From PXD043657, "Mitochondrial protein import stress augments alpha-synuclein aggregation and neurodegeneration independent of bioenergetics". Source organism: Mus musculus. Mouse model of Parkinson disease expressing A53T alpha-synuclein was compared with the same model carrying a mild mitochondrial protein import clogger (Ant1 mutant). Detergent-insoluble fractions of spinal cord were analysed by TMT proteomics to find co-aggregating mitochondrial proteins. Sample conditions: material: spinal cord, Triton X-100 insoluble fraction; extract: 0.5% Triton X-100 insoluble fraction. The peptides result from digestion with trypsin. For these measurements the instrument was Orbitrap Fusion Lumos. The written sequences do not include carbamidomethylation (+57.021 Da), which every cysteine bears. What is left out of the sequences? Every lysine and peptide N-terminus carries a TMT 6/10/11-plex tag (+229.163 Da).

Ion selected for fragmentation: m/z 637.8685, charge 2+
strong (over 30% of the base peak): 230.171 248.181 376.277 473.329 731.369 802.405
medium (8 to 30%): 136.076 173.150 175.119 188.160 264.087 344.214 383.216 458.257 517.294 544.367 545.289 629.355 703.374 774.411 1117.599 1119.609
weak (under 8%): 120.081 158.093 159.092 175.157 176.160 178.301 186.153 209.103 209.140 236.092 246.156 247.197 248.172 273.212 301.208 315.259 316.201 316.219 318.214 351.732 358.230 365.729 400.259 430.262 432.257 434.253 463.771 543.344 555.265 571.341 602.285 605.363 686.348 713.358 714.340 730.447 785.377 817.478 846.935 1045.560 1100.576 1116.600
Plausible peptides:
- NNSWAPK (prob. 99%)
Elemental formula: C52[13C]8H93N13[15N]2O15 | Error: +3.1 ppm | Intensity explained: 58% | Backbone bonds with an ion: 6 of 6 | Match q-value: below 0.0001 | From protein: Protein unc-13 homolog A (Unc13a, Q4KUS2) | Organism: Mus musculus | Measured neutral mass: 1273.722 Da | Stretches of unproven order: none
Fragment assignments:
230.171 → whole tag
473.329 → y2
731.369 → b4
376.277 → y1
802.405 → b5
545.289 → b3
703.374 → a4
544.367 → y3
458.257 → b2
344.214 → b1
629.355 → precursor-NH3^2+
517.294 → a3
774.411 → a5
316.219 → a1
430.262 → a2
365.729 → y4^2+
817.478 → y5
159.092 → immonium W
714.340 → b4-NH3
730.447 → y4
713.358 → b4-H2O
785.377 → b5-NH3